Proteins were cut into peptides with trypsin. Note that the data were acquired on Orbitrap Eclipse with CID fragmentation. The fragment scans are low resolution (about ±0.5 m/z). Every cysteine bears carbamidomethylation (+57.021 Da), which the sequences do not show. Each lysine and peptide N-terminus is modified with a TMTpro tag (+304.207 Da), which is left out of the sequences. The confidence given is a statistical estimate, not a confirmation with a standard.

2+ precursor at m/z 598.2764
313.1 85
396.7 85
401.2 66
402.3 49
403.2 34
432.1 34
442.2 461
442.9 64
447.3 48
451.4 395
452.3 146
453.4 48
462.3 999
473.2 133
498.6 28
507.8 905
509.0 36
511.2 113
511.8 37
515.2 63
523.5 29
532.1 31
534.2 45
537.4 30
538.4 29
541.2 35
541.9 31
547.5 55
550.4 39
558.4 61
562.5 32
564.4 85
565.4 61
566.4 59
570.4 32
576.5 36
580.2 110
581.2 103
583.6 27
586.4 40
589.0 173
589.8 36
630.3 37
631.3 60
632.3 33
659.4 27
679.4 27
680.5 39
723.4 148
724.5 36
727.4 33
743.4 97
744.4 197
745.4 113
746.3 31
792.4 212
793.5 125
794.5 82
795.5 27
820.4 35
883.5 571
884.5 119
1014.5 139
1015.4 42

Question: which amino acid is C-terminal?
Y, that is, tyrosine.

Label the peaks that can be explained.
[(313.1, "y2"), (473.2, "y3"), (820.4, "y6"), (447.3, "b2"), (723.4, "b4"), (883.5, "b5"), (1014.5, "b6"), (724.5, "b4 iso1"), (884.5, "b5 iso1"), (1015.4, "b6 iso1")]

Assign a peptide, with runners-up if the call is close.
1) AAFECMY (prob. 95%)

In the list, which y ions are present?
y2, y3 and y6.

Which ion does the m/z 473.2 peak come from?
Identity of m/z 473.2: y3 - the last 3 residues (CMY), charge 1+.

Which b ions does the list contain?
b2, b4, b5 and b6.

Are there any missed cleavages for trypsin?
No missed sites.